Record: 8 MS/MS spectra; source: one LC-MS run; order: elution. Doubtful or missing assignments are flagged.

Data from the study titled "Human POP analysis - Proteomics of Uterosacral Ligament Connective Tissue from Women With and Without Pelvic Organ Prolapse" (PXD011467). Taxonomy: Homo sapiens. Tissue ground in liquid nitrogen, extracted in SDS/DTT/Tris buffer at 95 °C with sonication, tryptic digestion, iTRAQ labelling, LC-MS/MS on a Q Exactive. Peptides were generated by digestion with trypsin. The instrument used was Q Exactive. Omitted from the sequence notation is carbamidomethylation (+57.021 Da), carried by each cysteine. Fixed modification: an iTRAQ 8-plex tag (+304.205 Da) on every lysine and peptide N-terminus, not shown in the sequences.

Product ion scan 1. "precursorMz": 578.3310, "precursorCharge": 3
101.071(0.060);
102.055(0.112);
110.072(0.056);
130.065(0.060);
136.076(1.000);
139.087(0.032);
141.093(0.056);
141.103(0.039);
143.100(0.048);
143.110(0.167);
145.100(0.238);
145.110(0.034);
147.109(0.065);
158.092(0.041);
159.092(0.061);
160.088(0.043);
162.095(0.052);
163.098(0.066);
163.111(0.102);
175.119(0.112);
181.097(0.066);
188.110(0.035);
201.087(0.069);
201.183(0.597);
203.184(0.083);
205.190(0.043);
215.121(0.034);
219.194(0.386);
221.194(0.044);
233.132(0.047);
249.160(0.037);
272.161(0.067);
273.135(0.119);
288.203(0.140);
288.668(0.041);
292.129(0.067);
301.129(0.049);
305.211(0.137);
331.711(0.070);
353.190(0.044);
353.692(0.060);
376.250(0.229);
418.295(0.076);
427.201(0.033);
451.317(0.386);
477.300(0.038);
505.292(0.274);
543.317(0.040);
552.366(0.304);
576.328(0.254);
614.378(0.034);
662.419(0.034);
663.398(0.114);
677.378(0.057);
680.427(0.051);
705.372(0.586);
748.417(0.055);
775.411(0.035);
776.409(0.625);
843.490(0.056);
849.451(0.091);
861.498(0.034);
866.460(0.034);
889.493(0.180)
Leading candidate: AEAEALYQTK as its M+1 isotope - 99%
Modifications: only the fixed ones; Bonds covered: 9 of 9; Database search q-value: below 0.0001; Order not shown by the fragments: none
Assigned peaks: imm Q = 101.07, imm E = 102.06, imm Y = 136.08, int EA = 201.09, int YQ = 292.13, intact tag = 305.21, y3-H2O(2+) = 331.71, b1 = 376.25, y1 = 451.32, a2 = 477.30, b2 = 505.29, y2 = 552.37, b3 = 576.33, y3-H2O = 662.42, y3-NH3 = 663.40, a4 = 677.38, y3 = 680.43, b4 = 705.37, a5 = 748.42, b5 = 776.41, y4 = 843.49, a6 = 861.50, b6 = 889.49

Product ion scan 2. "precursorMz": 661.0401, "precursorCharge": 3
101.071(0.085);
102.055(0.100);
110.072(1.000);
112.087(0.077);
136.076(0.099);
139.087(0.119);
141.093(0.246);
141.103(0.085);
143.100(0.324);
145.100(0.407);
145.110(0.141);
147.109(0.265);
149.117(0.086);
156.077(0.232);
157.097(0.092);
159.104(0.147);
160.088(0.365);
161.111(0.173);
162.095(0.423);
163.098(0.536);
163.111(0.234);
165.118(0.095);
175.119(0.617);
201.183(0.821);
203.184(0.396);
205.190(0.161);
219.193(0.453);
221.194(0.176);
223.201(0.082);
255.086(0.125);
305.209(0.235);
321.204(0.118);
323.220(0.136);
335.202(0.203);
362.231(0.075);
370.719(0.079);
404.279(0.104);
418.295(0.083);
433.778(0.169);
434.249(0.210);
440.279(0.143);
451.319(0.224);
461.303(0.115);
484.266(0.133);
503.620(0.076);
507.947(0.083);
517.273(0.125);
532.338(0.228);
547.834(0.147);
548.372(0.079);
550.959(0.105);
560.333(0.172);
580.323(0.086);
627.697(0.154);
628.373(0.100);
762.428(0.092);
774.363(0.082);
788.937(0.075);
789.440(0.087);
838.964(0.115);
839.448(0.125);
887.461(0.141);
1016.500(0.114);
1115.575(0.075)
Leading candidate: EKVELQELNDR - 85%
Modifications: only the fixed ones; Bonds covered: 7 of 10; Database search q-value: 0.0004; Order not shown by the fragments: Q6-E7, L8-D10
Assigned peaks: imm Q = 101.07, imm E = 102.06, imm R-NH3 = 112.09, y1 = 175.12, b2(2+) = 433.78, b1 = 434.25, y4 = 517.27, b4(2+) = 547.83, y6 = 774.36, y7 = 887.46, y8 = 1016.50, y9 = 1115.58

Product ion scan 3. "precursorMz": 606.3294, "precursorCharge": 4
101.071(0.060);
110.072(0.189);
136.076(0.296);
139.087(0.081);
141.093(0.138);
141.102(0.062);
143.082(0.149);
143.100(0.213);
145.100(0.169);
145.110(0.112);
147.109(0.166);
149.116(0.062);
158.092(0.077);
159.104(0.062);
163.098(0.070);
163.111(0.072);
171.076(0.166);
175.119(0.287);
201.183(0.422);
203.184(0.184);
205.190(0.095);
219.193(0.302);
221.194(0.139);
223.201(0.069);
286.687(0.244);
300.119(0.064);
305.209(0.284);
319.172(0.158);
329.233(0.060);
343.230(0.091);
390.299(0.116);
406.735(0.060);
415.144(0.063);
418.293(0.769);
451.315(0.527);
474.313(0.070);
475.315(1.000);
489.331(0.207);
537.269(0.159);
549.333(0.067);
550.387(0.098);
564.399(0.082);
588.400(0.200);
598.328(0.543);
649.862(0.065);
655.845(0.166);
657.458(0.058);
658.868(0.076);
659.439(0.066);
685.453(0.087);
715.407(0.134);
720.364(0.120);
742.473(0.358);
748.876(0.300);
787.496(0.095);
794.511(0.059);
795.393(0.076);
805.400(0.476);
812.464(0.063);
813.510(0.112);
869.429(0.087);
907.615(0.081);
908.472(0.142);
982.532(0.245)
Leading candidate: LGPLGAP(+15.99)GEDGRP(+15.99)GPP(+15.99)GSIGIR - 75%
Assigned peaks: int P(+15.99)G-CO = 143.08, y1-NH3 = 158.09, int P(+15.99)G = 171.08, y1 = 175.12, int P(+15.99)GE = 300.12, a1 = 390.30, y8(2+) = 406.74, int P(+15.99)GED = 415.14, b1 = 418.29, b2 = 475.32, y16(3+) = 537.27, y12(2+) = 598.33, y13(2+) = 655.85, a4 = 657.46, b4 = 685.45, y7 = 715.41, y14(2+) = 720.36, b5 = 742.47, y15(2+) = 748.88, y16(2+) = 805.40, y8 = 812.46, b6 = 813.51, y18(2+) = 869.43, y10 = 982.53

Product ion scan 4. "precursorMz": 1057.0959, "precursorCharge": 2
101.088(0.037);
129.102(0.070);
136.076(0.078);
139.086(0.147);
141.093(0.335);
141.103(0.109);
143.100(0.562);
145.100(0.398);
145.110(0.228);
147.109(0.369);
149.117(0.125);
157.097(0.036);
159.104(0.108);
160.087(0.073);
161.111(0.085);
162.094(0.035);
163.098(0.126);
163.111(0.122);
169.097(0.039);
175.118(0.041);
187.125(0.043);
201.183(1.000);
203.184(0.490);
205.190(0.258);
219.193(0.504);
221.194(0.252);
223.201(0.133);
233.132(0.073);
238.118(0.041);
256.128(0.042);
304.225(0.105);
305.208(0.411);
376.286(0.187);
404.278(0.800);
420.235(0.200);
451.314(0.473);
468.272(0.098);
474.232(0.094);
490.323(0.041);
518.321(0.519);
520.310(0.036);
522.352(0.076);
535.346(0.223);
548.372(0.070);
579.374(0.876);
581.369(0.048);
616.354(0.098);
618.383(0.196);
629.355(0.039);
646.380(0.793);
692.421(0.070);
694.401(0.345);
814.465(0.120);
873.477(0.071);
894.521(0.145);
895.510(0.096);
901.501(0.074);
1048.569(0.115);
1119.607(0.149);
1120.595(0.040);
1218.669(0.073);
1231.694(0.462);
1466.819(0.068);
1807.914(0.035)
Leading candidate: VNQPASFAVSLN(+0.98)GAK as its M+1 isotope - 90%
Modifications: deamidation on N12; Bonds covered: 12 of 14; From protein: Filamin-A (FLNA, P21333); Order not shown by the fragments: P4-A5, S10-L11
Assigned peaks: int PAS-H2O = 238.12, int PAS = 256.13, intact tag = 305.21, a1 = 376.29, b1 = 404.28, y1 = 451.31, int PASFA = 474.23, a2 = 490.32, b2 = 518.32, y2 = 522.35, y3 = 579.37, a3 = 618.38, b3-NH3 = 629.36, b3 = 646.38, y4 = 694.40, b5 = 814.47, y6 = 894.52, b6 = 901.50, b7 = 1048.57, b8 = 1119.61, b9 = 1218.67, y12 = 1466.82

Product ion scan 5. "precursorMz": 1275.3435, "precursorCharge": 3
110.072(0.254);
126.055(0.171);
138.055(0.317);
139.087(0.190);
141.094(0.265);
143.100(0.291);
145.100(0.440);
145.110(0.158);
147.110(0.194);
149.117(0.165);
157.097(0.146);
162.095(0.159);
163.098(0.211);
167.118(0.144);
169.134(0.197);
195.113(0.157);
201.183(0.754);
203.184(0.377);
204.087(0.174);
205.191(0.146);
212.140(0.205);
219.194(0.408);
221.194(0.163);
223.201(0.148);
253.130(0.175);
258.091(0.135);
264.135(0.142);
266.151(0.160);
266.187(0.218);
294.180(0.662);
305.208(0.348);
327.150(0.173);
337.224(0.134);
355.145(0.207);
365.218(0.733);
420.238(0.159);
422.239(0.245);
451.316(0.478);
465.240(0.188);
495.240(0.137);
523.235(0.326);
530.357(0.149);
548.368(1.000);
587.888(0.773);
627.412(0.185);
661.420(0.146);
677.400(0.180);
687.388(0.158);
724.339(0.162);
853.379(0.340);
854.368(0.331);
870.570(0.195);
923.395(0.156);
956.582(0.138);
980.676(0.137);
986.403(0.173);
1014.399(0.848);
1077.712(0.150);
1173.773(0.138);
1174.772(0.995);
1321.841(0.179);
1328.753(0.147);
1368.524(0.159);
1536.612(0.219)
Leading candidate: CCVECPPCPAPPVAGPSVFLFPPKPK as its M+3 isotope - 90%
Modifications: only the fixed ones; Bonds covered: 9 of 25; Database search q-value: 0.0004; From protein: Immunoglobulin heavy constant gamma 2 (IGHG2, P01859); Order not shown by the fragments: C2-V3, C5-L20
Assigned peaks: int PAP = 266.15, int PPV = 294.18, int APPV = 365.22, int PPVAG = 422.24, y1 = 451.32, b1 = 465.24, y2-H2O = 530.36, y2 = 548.37, y5(2+) = 587.89, int PPK = 627.41, y6(2+) = 661.42, b3 = 724.34, b4 = 853.38, y3 = 980.68, y4 = 1077.71, y5 = 1174.77, y6 = 1321.84

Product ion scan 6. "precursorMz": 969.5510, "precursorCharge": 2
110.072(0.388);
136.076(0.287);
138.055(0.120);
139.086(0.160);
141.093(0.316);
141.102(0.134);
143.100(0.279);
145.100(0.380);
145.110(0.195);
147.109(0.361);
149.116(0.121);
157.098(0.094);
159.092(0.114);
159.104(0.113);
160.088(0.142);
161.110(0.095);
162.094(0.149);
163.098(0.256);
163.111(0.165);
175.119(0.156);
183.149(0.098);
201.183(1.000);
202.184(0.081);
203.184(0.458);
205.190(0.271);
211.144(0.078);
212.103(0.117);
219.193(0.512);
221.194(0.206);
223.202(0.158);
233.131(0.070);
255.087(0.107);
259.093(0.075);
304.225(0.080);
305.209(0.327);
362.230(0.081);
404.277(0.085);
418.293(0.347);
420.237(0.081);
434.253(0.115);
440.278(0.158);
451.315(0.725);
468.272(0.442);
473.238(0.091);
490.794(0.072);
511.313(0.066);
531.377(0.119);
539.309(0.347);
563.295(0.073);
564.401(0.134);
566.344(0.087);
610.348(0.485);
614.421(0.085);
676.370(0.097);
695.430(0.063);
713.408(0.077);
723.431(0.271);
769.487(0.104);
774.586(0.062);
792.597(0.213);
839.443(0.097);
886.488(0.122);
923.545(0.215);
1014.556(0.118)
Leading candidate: YAALYQPLFDK as its M+1 isotope - 99%
Modifications: only the fixed ones; Bonds covered: 9 of 10; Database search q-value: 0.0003; From protein: Nucleosome assembly protein 1-like 4 (NAP1L4, Q99733); Order not shown by the fragments: P7-L8
Assigned peaks: imm Y = 136.08, intact tag = 305.21, a1 = 440.28, y1 = 451.32, b1 = 468.27, int PLFD = 473.24, a2 = 511.31, b2 = 539.31, y2 = 566.34, b3 = 610.35, a4 = 695.43, y3 = 713.41, b4 = 723.43, b5 = 886.49, y5 = 923.55, b6 = 1014.56

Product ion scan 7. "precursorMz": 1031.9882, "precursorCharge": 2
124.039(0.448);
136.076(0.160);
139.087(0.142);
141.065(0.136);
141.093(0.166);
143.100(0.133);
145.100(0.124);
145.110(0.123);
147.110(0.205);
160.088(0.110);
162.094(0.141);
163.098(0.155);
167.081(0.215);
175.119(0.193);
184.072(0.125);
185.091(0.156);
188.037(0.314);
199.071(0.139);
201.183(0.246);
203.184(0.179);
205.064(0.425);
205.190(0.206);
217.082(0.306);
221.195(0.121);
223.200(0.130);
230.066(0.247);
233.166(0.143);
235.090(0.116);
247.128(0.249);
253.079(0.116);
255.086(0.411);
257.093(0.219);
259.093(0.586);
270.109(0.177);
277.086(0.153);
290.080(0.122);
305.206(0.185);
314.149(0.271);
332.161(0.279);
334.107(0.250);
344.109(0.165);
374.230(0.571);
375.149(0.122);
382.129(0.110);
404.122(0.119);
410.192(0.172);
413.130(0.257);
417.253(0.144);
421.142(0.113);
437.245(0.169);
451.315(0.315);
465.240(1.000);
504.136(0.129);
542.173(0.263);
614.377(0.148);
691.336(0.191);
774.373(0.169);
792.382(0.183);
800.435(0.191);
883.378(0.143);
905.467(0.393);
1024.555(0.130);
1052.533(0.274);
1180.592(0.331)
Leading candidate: CPETLFQPSFIGM(+15.99)ES - 98%
Modifications: oxidation on M13; Bonds covered: 8 of 14; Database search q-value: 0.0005; Order not shown by the fragments: P2-E3, P8-G12, E14-S15
Assigned peaks: y2-H2O = 217.08, y2 = 235.09, int PSF-H2O = 314.15, int PSF = 332.16, int GM(+15.99)E = 334.11, y4-CH4SO = 375.15, y3 = 382.13, a1 = 437.25, b1 = 465.24, b3 = 691.34, b4-H2O = 774.37, b4 = 792.38, y8 = 883.38, b5 = 905.47, b6 = 1052.53, b7 = 1180.59

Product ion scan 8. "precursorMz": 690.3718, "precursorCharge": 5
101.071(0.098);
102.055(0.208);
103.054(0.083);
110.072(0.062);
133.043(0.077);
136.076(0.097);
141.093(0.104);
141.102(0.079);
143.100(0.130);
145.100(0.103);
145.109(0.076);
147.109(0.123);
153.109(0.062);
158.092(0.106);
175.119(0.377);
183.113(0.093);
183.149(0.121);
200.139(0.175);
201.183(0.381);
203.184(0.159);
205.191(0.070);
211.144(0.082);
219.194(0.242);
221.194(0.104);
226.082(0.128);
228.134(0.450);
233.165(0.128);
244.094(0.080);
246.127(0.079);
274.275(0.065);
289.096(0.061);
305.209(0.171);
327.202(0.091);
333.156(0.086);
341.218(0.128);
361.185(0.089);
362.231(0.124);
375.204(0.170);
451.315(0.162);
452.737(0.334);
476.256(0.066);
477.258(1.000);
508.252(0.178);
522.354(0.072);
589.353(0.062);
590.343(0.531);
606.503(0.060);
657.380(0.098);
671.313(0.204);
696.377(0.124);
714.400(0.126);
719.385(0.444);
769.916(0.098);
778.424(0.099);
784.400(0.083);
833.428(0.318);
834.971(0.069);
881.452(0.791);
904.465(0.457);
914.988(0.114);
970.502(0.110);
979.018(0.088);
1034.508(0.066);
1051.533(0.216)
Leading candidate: GDLENAFLNLVQCIQNKPLYFADR as its M+1 isotope - 98%
Modifications: only the fixed ones; Bonds covered: 19 of 23; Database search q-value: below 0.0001; From protein: Annexin A2 (ANXA2, P07355); Order not shown by the fragments: L8-V11, A22-D23
Assigned peaks: imm Q = 101.07, imm E = 102.06, imm C(cam) = 133.04, imm Y = 136.08, y1-NH3 = 158.09, y1 = 175.12, int PL-CO = 183.15, int LN-CO = 200.14, int PL = 211.14, int EN-H2O = 226.08, int LN = 228.13, int EN = 244.09, int QC = 289.10, intact tag = 305.21, int NLV = 327.20, int NAF = 333.16, int LNL = 341.22, y3 = 361.19, b1 = 362.23, int FLN = 375.20, b2 = 477.26, y4 = 508.25, b3 = 590.34, y8(2+) = 657.38, y5 = 671.31, y9(2+) = 714.40, b4 = 719.39, y10-NH3(2+) = 769.92, y10(2+) = 778.42, y6 = 784.40, b5 = 833.43, y11(2+) = 834.97, y7 = 881.45, b6 = 904.47, y12(2+) = 914.99, y13-NH3(2+) = 970.50, y13(2+) = 979.02, b7-NH3 = 1034.51, b7 = 1051.53